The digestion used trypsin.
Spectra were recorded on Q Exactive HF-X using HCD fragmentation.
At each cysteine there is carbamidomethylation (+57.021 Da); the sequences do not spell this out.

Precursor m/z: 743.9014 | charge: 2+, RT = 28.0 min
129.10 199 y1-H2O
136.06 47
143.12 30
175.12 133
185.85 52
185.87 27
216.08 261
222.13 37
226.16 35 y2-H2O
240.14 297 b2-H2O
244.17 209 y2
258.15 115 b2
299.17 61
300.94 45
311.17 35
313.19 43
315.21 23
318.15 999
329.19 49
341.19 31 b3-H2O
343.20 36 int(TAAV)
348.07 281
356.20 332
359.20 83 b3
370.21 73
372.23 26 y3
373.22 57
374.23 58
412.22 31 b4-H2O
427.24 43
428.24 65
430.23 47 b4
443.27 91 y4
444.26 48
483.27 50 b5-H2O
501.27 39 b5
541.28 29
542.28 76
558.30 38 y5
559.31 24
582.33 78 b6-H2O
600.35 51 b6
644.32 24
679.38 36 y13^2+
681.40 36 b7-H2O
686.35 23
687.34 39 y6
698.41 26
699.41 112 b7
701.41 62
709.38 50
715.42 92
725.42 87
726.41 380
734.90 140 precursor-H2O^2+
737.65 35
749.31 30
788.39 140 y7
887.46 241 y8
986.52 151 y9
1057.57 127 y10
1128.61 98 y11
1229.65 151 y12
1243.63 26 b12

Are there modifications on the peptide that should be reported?
Negative.

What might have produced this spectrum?
EKTAAVVTEDAQPK
Assignment confidence: high, 99%
Alternatives: n/a